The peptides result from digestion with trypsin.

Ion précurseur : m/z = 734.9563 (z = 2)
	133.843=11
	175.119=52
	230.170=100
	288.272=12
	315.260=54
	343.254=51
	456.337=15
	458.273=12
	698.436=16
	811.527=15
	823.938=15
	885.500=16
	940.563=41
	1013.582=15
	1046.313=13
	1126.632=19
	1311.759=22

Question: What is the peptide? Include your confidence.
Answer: (+229.16)-LLQNLEILQR - almost certain

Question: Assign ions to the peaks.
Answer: 175.119 [y1], 230.170 [tag ion], 315.260 [a1], 343.254 [b1], 456.337 [b2], 698.436 [b4], 811.527 [b5], 885.500 [y7], 940.563 [b6], 1013.582 [y8]

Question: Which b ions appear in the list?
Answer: b1, b2, b4, b5 and b6.

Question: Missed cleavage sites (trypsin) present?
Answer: There are none.

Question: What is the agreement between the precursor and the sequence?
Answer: m/z (calc) = 734.9561; error = +0.3 ppm.